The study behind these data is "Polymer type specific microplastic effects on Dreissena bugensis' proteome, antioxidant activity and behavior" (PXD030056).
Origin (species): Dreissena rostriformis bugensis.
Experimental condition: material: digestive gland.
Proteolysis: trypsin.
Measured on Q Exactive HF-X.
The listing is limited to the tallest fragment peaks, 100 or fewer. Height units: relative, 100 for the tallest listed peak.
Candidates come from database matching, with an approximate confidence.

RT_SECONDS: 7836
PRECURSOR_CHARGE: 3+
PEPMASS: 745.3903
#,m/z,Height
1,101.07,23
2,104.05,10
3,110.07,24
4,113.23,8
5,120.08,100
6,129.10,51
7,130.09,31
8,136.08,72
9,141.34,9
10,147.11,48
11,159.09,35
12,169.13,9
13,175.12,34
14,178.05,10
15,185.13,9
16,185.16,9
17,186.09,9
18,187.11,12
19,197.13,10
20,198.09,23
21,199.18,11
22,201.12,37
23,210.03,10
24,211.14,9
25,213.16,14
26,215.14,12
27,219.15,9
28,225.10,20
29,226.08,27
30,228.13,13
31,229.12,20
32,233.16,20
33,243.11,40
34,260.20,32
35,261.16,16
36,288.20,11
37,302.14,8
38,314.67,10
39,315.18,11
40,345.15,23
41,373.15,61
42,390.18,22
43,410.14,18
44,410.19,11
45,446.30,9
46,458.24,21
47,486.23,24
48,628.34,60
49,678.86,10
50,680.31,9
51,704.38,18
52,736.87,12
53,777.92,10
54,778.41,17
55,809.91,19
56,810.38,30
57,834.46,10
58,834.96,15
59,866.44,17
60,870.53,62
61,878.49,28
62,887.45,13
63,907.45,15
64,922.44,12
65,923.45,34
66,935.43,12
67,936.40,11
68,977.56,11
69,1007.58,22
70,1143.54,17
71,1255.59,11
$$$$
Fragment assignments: {"147.11": "y1", "260.20": "y2", "446.30": "y4", "870.53": "y8", "1007.58": "y9", "678.86": "y12++", "809.91": "y14++", "866.44": "y15++", "243.11": "b2", "390.18": "b3", "129.10": "y1-H2O", "130.09": "y1-NH3", "215.14": "y4-NH3++", "225.10": "b2-H2O", "226.08": "b2-NH3", "373.15": "b3-NH3", "486.23": "b4-NH3", "101.07": "a1", "185.16": "int LV-CO", "187.11": "int SV", "211.14": "int PL", "213.16": "int LV", "233.16": "int FL-CO", "261.16": "int FL", "302.14": "int VDS", "410.14": "int FDM(ox)", "104.05": "imm(M)", "110.07": "imm(H)", "120.08": "imm(F)"}
Possible sequences: {"QNFLLFDM(ox)TTHPLVDSVIK": "secure, 99%"}
Modified residues: oxidation on M8
Chemical formula: C102H160N24O30S
Share of listed intensity explained: 50%
Cleavages seen: 10 of 18
Order not shown by the fragments: Q1-N2, F6-D7, M8-T10, P12-D15, S16-V17